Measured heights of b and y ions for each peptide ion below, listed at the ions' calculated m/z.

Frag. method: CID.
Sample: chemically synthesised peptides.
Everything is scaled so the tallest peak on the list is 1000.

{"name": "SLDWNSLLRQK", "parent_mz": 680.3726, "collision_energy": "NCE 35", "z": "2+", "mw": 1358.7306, "mz": [201.123, 275.171, 316.150, 329.224, 431.272, 502.230, 522.801, 543.291, 544.357, 580.315, 607.320, 616.273, 657.441, 703.305, 744.473, 816.389, 858.516, 929.473, 1044.595, 1085.574, 1159.622, 1213.632], "I": [66, 30, 135, 16, 198, 113, 908, 85, 249, 521, 176, 218, 1000, 45, 753, 27, 435, 285, 114, 158, 139, 161], "assignment": ["b2", "y2", "b3", "y5 2+", "y3", "b4", "y8 2+", "b9 2+", "y4", "y9 2+", "b10 2+", "b5", "y5", "b6", "y6", "b7", "y7", "b8", "y8", "b9", "y9", "b10"]}

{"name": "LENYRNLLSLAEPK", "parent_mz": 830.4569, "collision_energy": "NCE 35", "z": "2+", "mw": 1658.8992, "mz": [243.134, 244.166, 357.177, 373.208, 379.226, 444.245, 452.238, 508.780, 520.240, 552.296, 557.329, 570.840, 608.838, 644.356, 644.361, 652.372, 676.341, 708.878, 709.394, 757.404, 757.445, 773.915, 790.384, 870.529, 903.468, 984.572, 1016.552, 1103.584, 1140.674, 1216.668, 1287.706, 1303.737, 1416.748, 1417.780, 1513.801, 1546.822], "I": [3, 112, 6, 17, 1, 39, 4, 5, 6, 15, 41, 5, 7, 114, 114, 20, 35, 7, 201, 49, 49, 18, 35, 15, 49, 31, 154, 81, 10, 110, 178, 8, 1000, 543, 2, 1], "assignment": ["b2", "y2", "b3", "y3", "y7 2+", "y4", "b7 2+", "b8 2+", "b4", "b9 2+", "y5", "y10 2+", "b10 2+", "b11 2+", "y6", "y11 2+", "b5", "b12 2+", "y12 2+", "b13 2+", "y7", "y13 2+", "b6", "y8", "b7", "y9", "b8", "b9", "y10", "b10", "b11", "y11", "b12", "y12", "b13", "y13"]}

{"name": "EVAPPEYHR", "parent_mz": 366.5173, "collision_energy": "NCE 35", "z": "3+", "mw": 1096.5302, "mz": [175.119, 229.118, 238.124, 300.155, 302.646, 312.178, 351.172, 397.208, 399.698, 435.217, 462.217, 475.241, 494.261, 604.284, 623.304, 701.337, 798.389], "I": [1, 6, 7, 1, 4, 2, 125, 1, 1000, 246, 1, 1, 1, 1, 1, 2, 1], "assignment": ["y1", "b2", "y3 2+", "b3", "y4 2+", "y2", "y5 2+", "b4", "y6 2+", "y7 2+", "b8 2+", "y3", "b5", "y4", "b6", "y5", "y6"]}

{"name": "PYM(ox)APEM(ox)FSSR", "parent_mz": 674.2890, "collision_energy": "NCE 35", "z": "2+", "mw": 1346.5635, "mz": [261.123, 262.151, 322.147, 349.183, 408.159, 435.195, 470.713, 479.196, 496.251, 544.231, 576.249, 625.763, 705.291, 772.329, 852.327, 869.382, 940.419, 999.395, 1086.427, 1087.455, 1173.459, 1250.518], "I": [117, 26, 2, 39, 345, 51, 12, 293, 52, 144, 20, 129, 22, 42, 33, 1000, 585, 28, 19, 326, 9, 19], "assignment": ["b2", "y2", "y5 2+", "y3", "b3", "y7 2+", "y8 2+", "b4", "y4", "y9 2+", "b5", "y10 2+", "b6", "y6", "b7", "y7", "y8", "b8", "b9", "y9", "b10", "y10"]}

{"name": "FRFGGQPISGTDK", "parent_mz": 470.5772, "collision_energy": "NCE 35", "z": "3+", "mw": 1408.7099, "mz": [147.113, 226.126, 254.124, 254.637, 262.140, 283.148, 304.177, 310.666, 347.177, 359.193, 363.187, 395.703, 420.209, 423.222, 451.733, 452.245, 480.243, 495.761, 507.241, 508.267, 524.272, 553.777, 565.288, 574.796, 620.325, 631.828, 632.309, 693.347, 717.378, 790.399, 845.436, 902.458, 903.484, 959.479], "I": [3, 1, 14, 14, 5, 5, 28, 18, 574, 1000, 6, 129, 78, 5, 24, 404, 2, 84, 424, 102, 3, 29, 21, 6, 59, 9, 6, 427, 498, 1, 1, 1, 4, 1], "assignment": ["y1", "b3 2+", "y5 2+", "b4 2+", "y2", "b5 2+", "b2", "y6 2+", "b6 2+", "y7 2+", "y3", "b7 2+", "y4", "y8 2+", "y9 2+", "b8 2+", "y10 2+", "b9 2+", "y5", "b4", "b10 2+", "y11 2+", "b5", "b11 2+", "y6", "y12 2+", "b12 2+", "b6", "y7", "b7", "y8", "y9", "b8", "y10"]}

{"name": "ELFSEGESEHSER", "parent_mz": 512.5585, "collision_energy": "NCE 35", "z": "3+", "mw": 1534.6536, "mz": [175.119, 243.134, 264.630, 304.162, 329.151, 372.667, 390.202, 391.194, 437.188, 465.699, 528.253, 530.221, 573.737, 616.757, 647.271, 657.295, 663.298, 681.278, 703.813, 744.327, 792.341, 873.370, 879.373, 1059.434], "I": [4, 20, 4, 2, 11, 242, 4, 4, 32, 1000, 4, 260, 696, 3, 265, 1, 2, 7, 10, 1, 1, 1, 2, 1], "assignment": ["y1", "b2", "y4 2+", "y2", "y5 2+", "y6 2+", "b3", "y3", "y7 2+", "y8 2+", "y4", "y9 2+", "y10 2+", "b11 2+", "y11 2+", "y5", "b6", "b12 2+", "y12 2+", "y6", "b7", "y7", "b8", "y9"]}

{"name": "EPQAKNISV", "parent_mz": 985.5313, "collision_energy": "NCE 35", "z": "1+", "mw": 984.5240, "mz": [355.161, 426.198, 554.293, 560.340, 631.377, 668.336, 759.436, 781.420, 856.489, 868.452], "I": [17, 31, 113, 194, 172, 75, 115, 1000, 517, 324], "assignment": ["b3", "b4", "b5", "y5", "y6", "b6", "y7", "b7", "y8", "b8"]}

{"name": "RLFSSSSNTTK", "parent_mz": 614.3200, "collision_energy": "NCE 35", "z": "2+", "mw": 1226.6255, "mz": [248.160, 270.192, 296.166, 319.161, 349.208, 383.198, 406.193, 417.261, 440.220, 463.251, 479.727, 490.743, 504.293, 536.269, 541.267, 550.283, 591.325, 637.315, 678.357, 724.347, 765.389, 811.379, 879.432, 958.448, 980.480, 1071.532, 1081.527], "I": [479, 115, 23, 4, 265, 15, 10, 333, 37, 201, 35, 340, 222, 21, 115, 227, 284, 99, 420, 96, 485, 146, 917, 147, 938, 190, 1000], "assignment": ["y2", "b2", "b5 2+", "y6 2+", "y3", "b7 2+", "y8 2+", "b3", "b8 2+", "y4", "y9 2+", "b9 2+", "b4", "y10 2+", "b10 2+", "y5", "b5", "y6", "b6", "y7", "b7", "y8", "b8", "y9", "b9", "y10", "b10"]}

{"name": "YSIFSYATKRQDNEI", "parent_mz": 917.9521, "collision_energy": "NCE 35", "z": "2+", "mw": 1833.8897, "mz": [364.187, 490.214, 502.262, 511.255, 598.287, 609.319, 618.273, 619.312, 662.828, 673.349, 730.862, 736.362, 774.374, 836.420, 852.405, 902.469, 933.435, 1003.517, 1074.554, 1217.631, 1237.617, 1324.649, 1345.690, 1460.717, 1471.718], "I": [14, 16, 51, 201, 101, 100, 87, 131, 335, 197, 1000, 392, 717, 256, 670, 550, 16, 508, 478, 156, 429, 437, 48, 152, 246], "assignment": ["b3", "y4", "y8 2+", "b4", "b5", "b10 2+", "y5", "y10 2+", "y11 2+", "b11 2+", "b12 2+", "y12 2+", "y6", "y14 2+", "b14 2+", "y7", "b8", "y8", "y9", "b10", "y10", "y11", "b11", "b12", "y12"]}

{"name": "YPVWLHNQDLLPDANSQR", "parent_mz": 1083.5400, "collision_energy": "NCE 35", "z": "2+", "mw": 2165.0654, "mz": [303.178, 360.192, 390.210, 504.252, 507.272, 546.271, 575.290, 577.275, 659.355, 685.837, 690.317, 690.359, 738.885, 754.366, 787.369, 796.399, 796.414, 810.908, 888.939, 900.453, 910.457, 953.482, 996.484, 1013.537, 1038.516, 1128.564, 1153.542, 1256.623, 1266.627, 1370.666, 1379.711, 1476.763, 1507.725, 1591.790, 1620.809, 1662.828, 1776.870, 1806.888, 1905.957], "I": [2, 9, 19, 38, 1, 33, 468, 15, 59, 3, 30, 30, 3, 131, 1000, 127, 127, 36, 2, 231, 67, 49, 14, 333, 59, 134, 205, 83, 157, 269, 576, 11, 295, 178, 105, 22, 14, 50, 10], "assignment": ["y2", "b3", "y3", "y4", "y9 2+", "b4", "y5", "b9 2+", "b5", "y12 2+", "y6", "b11 2+", "b12 2+", "y13 2+", "y7", "b13 2+", "b6", "y14 2+", "b15 2+", "y8", "b7", "y16 2+", "b17 2+", "y9", "b8", "y10", "b9", "y11", "b10", "y12", "b11", "b12", "y13", "b13", "y14", "b14", "b15", "y15", "y16"]}

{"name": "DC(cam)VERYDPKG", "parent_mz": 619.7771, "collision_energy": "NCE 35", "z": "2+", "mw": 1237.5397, "mz": [204.134, 276.065, 290.142, 301.187, 368.193, 375.133, 412.174, 416.214, 469.687, 482.248, 504.176, 518.214, 562.264, 579.277, 582.261, 660.277, 735.378, 823.340, 864.421, 938.367, 963.489, 1035.420], "I": [16, 5, 1, 417, 1, 4, 1, 2, 3, 4, 18, 19, 60, 5, 25, 8, 10, 38, 8, 1000, 5, 10], "assignment": ["y2", "b2", "y5 2+", "y3", "y6 2+", "b3", "b6 2+", "y4", "b7 2+", "y8 2+", "b4", "b8 2+", "y9 2+", "y5", "b9 2+", "b5", "y6", "b6", "y7", "b7", "y8", "b8"]}

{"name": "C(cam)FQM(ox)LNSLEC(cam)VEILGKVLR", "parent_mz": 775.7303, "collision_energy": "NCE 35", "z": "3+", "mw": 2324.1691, "mz": [258.187, 288.203, 308.106, 343.240, 387.271, 399.782, 436.165, 464.303, 515.366, 572.388, 583.200, 593.852, 658.374, 685.472, 696.284, 714.916, 758.432, 798.556, 810.327, 815.453, 871.995, 897.359, 927.599, 945.513, 969.960, 1009.542, 1019.494, 1026.667, 1076.036, 1139.486, 1186.698, 1299.517, 1315.740, 1398.585, 1629.899], "I": [9, 16, 40, 26, 23, 31, 86, 32, 39, 88, 70, 66, 127, 283, 169, 97, 1000, 94, 64, 553, 368, 82, 95, 479, 29, 531, 68, 72, 55, 19, 40, 3, 16, 5, 4], "assignment": ["y4 2+", "y2", "b2", "y6 2+", "y3", "y7 2+", "b3", "y8 2+", "y4", "y5", "b4", "y10 2+", "y11 2+", "y6", "b5", "y12 2+", "y13 2+", "y7", "b6", "y14 2+", "y15 2+", "b7", "y8", "y16 2+", "b16 2+", "y17 2+", "b17 2+", "y9", "b18 2+", "b9", "y10", "b10", "y11", "b11", "y14"]}